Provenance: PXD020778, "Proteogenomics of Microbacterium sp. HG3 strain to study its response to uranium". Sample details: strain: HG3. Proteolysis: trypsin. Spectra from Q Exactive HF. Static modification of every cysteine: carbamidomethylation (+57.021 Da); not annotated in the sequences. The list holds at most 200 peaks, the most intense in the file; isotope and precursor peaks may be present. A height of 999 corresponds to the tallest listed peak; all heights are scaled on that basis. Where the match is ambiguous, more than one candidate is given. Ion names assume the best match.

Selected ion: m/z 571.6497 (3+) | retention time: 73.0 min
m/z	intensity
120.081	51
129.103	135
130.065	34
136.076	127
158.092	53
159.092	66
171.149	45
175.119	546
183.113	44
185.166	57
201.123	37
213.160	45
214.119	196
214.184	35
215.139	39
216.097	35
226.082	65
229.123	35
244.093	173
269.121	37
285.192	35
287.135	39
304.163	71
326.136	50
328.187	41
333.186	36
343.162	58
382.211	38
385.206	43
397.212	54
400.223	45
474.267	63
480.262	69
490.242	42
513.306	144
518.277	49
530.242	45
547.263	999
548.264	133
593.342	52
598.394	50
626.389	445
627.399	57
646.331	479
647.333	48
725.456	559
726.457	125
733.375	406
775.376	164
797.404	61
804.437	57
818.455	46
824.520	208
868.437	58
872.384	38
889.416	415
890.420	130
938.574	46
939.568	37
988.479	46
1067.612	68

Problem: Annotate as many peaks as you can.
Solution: y1 +R = 175.119; y2 +E = 304.163; y3 +W = 490.242; y4 +G = 547.263; y5 +V = 646.331; y6 +E = 775.376; y7 +N = 889.416; y8 +V = 988.479; b3 +KGV = 285.192; b4 +D = 400.223; b5 +L = 513.306; b6 +L = 626.389; b7 +V = 725.456; b8 +V = 824.520; b9 +N = 938.574; b10 +E = 1067.612; y1-NH3 = 158.092; y2-NH3 = 287.135; y4-NH3 = 530.242; y7-NH3 = 872.384; b4-H2O = 382.211; a6 = 598.394; internal LV-CO = 185.166; internal LV = 213.160; internal VN = 214.119; internal NE-CO = 216.097; internal NE-H2O = 226.082; internal NE = 244.093; internal VDL = 328.187; internal VNE = 343.162; internal GVDL = 385.206; Imm-W = 159.092; y4 M+1 = 548.264; y5 M+1 = 647.333; b7 M+1 = 726.457; y7 M+1 = 890.420

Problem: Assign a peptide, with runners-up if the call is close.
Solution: KGVDLLVVNEVGWER, 0.99
Probable co-eluting peptide: RVFDTNLAGM[+15.9949]LFSAR/3 at m/z 571.96, with y3 = 333.186; b4 = 518.277; y5 = 593.342; y7 = 797.404; y8 = 868.437